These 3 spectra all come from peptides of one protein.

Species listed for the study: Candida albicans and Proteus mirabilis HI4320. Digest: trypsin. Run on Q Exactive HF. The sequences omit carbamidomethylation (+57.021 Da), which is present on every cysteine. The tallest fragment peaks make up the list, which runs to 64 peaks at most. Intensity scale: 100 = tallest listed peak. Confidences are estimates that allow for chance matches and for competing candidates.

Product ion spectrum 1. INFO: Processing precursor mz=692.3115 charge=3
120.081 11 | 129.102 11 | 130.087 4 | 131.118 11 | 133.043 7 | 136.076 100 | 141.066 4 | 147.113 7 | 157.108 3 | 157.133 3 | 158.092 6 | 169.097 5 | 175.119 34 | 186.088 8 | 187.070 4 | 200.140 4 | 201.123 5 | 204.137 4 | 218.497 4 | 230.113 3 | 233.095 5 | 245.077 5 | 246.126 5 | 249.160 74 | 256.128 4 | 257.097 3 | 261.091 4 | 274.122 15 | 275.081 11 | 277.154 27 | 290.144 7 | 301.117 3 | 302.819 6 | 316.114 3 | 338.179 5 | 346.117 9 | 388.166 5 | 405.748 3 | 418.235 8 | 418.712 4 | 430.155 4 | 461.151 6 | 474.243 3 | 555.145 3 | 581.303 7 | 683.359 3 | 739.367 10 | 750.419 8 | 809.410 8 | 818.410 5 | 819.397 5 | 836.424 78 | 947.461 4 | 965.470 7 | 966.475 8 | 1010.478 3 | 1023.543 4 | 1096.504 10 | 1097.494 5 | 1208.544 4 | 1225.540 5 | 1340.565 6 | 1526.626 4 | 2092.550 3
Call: YILCNADEMEPGTYKDR - almost certain, 99%
Ions assigned: 136.076 [immonium Y] | 836.424 [y7] | 249.160 [a2] | 175.119 [y1] | 277.154 [b2] | 274.122 [int(LC)] | 275.081 [int(CN)] | 739.367 [y6] | 1096.504 [y9] | 346.117 [int(CNA)] | 418.235 [y3] | 966.475 [y8 iso1] | 186.088 [int(NA)] | 581.303 [y4] | 965.470 [y8] | 133.043 [immonium C(cam)] | 290.144 [y2] | 158.092 [y1-NH3] | 1340.565 [y11] | 818.410 [y7-H2O] | 819.397 [y7-NH3] | 233.095 [int(EM-CO)] | 246.126 [int(LC-CO)] | 1225.540 [y10] | 388.166 [int(LCN)] | 245.077 [int(DE)] | 430.155 [int(NADE)] | 256.128 [int(PGT)] | 1208.544 [y10-NH3] | 187.070 [int(AD)] | 418.712 [y7^2] | 947.461 [y8-H2O] | 261.091 [int(EM)] | 157.108 [y1-H2O] | 316.114 [int(ADE)]

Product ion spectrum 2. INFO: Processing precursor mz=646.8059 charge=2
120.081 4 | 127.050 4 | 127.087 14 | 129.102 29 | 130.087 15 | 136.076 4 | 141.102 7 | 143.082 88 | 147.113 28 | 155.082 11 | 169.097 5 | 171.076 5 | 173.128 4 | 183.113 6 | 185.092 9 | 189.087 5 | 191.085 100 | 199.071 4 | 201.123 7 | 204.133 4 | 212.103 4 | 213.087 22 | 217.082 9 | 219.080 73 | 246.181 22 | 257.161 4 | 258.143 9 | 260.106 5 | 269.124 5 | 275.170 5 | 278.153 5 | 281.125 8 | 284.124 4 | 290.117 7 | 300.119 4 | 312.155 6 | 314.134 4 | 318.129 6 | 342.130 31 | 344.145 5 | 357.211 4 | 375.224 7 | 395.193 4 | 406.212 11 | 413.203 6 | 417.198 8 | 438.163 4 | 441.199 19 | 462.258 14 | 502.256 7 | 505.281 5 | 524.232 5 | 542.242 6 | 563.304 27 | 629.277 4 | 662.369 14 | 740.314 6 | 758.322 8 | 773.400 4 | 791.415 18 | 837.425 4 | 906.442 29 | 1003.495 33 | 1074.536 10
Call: SMAPDEVTSEVK - almost certain, 99%
Ions assigned: 191.085 [a2] | 219.080 [b2] | 1003.495 [y9] | 342.130 [int(PDE)] | 906.442 [y8] | 129.102 [y1-H2O] | 147.113 [y1] | 563.304 [y5] | 213.087 [int(PD)] | 246.181 [y2] | 441.199 [int(PDEV)] | 791.415 [y7] | 130.087 [y1-NH3] | 662.369 [y6] | 462.258 [y4] | 1074.536 [y10] | 217.082 [int(SE)] | 185.092 [int(PD-CO)] | 417.198 [int(EVTS)] | 141.102 [int(AP-CO)] | 290.117 [b3] | 502.256 [y9^2] | 375.224 [y3] | 201.123 [int(VT)] | 318.129 [int(TSE)] | 542.242 [int(PDEVT)] | 183.113 [int(VT-H2O)] | 344.145 [int(DEV)] | 171.076 [int(TS-H2O)] | 189.087 [int(TS)] | 169.097 [int(AP)] | 300.119 [int(TSE-H2O)] | 199.071 [int(SE-H2O)] | 629.277 [int(PDEVTS)] | 284.124 [int(APD)] | 357.211 [y3-H2O] | 773.400 [y7-H2O] | 173.128 [int(VT-CO)]
Probably mixed in: GPGNEANFVMQK/2 at m/z 646.31, with 155.082 [b2] | 212.103 [b3] | 275.170 [y2] | 406.212 [y3] | 505.281 [y4] | 837.425 [y7]

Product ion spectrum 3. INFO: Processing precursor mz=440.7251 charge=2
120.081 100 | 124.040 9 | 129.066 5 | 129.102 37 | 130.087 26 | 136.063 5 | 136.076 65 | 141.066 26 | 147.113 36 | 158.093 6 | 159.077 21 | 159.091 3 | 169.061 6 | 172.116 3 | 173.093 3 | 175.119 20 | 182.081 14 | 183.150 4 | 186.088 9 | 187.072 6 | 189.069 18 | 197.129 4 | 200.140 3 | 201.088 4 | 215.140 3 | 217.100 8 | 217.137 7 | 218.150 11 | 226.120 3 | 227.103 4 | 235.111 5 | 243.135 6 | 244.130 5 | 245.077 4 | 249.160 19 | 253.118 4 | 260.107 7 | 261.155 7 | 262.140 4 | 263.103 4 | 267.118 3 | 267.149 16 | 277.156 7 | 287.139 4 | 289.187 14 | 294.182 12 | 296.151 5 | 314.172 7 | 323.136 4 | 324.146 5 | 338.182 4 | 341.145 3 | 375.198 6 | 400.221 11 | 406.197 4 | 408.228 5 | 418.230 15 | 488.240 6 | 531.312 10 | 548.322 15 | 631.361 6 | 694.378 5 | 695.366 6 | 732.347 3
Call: GEYIEAAK - almost certain, 99%
Ions assigned: 136.076 [immonium Y] | 129.102 [y1-H2O] | 147.113 [y1] | 130.087 [y1-NH3] | 159.077 [a2] | 418.230 [y4] | 289.187 [y3] | 218.150 [y2] | 400.221 [y4-H2O] | 531.312 [y5] | 314.172 [int(IEA)] | 187.072 [b2] | 169.061 [b2-H2O] | 694.378 [y6] | 406.197 [int(EYI)] | 200.140 [y2-H2O]

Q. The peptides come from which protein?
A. NADH-quinone oxidoreductase subunit F (nuoF, B4EZC6, Proteus mirabilis).

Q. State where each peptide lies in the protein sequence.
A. SMAPDEVTSEVK (50-61), YILCNADEMEPGTYKDR (92-108), GEYIEAAK (140-147).

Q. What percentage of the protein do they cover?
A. 37 out of 454 residues (8%).